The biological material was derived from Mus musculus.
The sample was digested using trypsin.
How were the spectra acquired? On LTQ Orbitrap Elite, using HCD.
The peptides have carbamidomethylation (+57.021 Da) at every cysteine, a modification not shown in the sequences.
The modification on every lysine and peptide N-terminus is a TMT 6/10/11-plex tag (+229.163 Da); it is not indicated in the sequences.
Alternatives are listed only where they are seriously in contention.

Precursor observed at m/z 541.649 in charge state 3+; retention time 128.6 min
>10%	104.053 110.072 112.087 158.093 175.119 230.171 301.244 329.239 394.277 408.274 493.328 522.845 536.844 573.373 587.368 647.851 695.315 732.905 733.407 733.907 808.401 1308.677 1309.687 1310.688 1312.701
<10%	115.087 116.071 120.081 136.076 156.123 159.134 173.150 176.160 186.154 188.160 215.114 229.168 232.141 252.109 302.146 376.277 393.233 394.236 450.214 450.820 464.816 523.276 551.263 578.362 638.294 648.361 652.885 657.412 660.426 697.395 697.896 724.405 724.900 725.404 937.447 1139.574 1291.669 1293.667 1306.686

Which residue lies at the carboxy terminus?
R (arginine).

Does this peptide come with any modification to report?
No, none to report.

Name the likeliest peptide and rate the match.
VKEIGSTMSGR (0.99)

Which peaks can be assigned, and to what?
104.053 imm M, 112.087 imm R-NH3, 158.093 y1-NH3, 175.119 y1, 215.114 y2-NH3, 230.171 intact tag, 232.141 y2, 301.244 a1, 302.146 y3-NH3, 329.239 b1, 408.274 b3++, 450.214 y4, 464.816 b4++, 493.328 b5++, 536.844 b6++, 551.263 y5, 578.362 b7-H2O++, 587.368 b7++, 638.294 y6, 647.851 y10++, 652.885 b8++, 657.412 internal KEIG, 695.315 y7, 808.401 y8, 937.447 y9

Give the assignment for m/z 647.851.
Assignment for m/z 647.851: y10++, i.e. the last 10 residues (KEIGSTMSGR), charge 2+.